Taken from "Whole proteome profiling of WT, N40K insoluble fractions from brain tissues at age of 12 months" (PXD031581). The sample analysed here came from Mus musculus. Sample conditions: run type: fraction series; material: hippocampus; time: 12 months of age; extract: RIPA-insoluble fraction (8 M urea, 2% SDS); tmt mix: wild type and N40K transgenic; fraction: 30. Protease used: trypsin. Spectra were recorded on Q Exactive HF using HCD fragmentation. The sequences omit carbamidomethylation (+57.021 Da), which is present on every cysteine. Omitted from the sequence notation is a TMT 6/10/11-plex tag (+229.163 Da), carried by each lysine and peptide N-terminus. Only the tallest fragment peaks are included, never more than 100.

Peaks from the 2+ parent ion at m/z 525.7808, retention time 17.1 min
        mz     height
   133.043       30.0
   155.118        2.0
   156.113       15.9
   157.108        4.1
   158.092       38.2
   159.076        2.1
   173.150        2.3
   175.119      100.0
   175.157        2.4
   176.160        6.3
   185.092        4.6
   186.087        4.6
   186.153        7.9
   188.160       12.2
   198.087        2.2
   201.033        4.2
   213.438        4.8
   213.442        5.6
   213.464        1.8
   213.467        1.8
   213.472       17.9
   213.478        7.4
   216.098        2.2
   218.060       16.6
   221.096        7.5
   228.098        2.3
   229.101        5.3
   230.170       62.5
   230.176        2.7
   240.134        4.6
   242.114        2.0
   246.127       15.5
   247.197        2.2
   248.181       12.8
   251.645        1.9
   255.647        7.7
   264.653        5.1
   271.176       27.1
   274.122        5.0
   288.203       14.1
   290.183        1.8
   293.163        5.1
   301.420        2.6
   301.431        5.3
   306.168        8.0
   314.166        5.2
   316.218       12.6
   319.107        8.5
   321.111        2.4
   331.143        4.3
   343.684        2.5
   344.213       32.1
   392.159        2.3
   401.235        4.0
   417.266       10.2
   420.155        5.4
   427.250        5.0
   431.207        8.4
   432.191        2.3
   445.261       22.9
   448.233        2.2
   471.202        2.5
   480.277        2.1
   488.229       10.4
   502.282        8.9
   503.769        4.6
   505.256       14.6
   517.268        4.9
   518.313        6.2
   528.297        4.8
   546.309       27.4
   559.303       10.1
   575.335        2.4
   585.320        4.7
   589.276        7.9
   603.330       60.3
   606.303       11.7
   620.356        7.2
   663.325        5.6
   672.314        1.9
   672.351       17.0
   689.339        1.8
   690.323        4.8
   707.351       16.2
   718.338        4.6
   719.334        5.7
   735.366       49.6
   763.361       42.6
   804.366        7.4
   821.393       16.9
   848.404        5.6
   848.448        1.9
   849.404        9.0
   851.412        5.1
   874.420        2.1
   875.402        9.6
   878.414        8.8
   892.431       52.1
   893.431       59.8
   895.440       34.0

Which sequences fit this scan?
NTTGCLR, confident

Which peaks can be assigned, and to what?
133.043 -> immonium C(cam), 157.108 -> y1-H2O, 158.092 -> y1-NH3, 159.076 -> internal TG, 175.119 -> y1, 218.060 -> internal GC, 230.170 -> tag ion, 246.127 -> internal CL-CO, 271.176 -> y2-NH3, 274.122 -> internal CL, 288.203 -> y2, 316.218 -> a1, 319.107 -> internal TGC, 331.143 -> internal GCL, 344.213 -> b1, 417.266 -> a2, 420.155 -> internal TTGC, 427.250 -> b2-H2O, 431.207 -> y3-NH3, 432.191 -> internal TGCL, 445.261 -> b2, 448.233 -> y3, 488.229 -> y4-NH3, 505.256 -> y4, 517.268 -> precursor-NH3 2+, 518.313 -> a3, 528.297 -> b3-H2O, 546.309 -> b3, 575.335 -> a4, 585.320 -> b4-H2O, 589.276 -> y5-NH3, 603.330 -> b4, 606.303 -> y5, 689.339 -> y6-H2O, 690.323 -> y6-NH3, 707.351 -> y6, 735.366 -> a5, 763.361 -> b5